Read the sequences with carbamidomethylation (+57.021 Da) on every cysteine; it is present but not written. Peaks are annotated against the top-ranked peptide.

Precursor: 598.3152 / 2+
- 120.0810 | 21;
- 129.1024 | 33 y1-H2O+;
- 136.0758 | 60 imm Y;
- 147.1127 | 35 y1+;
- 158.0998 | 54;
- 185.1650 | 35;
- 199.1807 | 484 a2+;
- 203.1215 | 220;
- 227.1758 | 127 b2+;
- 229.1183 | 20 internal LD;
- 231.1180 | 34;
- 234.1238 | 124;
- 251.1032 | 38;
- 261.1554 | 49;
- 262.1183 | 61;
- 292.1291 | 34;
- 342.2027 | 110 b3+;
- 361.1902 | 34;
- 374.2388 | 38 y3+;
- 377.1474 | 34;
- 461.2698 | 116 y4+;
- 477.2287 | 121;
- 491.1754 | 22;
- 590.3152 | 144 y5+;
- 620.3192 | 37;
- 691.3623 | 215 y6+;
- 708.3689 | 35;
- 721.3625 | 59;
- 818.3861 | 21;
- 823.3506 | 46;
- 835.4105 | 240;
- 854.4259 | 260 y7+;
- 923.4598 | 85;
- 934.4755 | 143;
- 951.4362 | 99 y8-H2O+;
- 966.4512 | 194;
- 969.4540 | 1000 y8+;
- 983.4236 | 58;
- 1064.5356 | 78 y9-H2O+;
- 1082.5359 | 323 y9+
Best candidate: ILDYTESNLK
Chance of being right: 98%
PTMs: none | Share of listed intensity explained: 64% | Backbone bonds with an ion: 8 of 9 | Observed mass: 1194.616 Da

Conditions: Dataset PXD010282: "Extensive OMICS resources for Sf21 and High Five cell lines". The study covers Spodoptera frugiperda and Trichoplusia ni. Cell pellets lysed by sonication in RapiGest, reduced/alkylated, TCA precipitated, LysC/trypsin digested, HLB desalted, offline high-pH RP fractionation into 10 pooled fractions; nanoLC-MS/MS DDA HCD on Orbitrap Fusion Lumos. The sample: strain: High Five; material: cells; extract: tryptic peptides, high pH reversed-phase prefractionated; method: MaxQuant Andromeda peak list, HCD FTMS. The enzyme used for digestion was trypsin. The software merged each recognised isotope cluster into one peak at charge 1.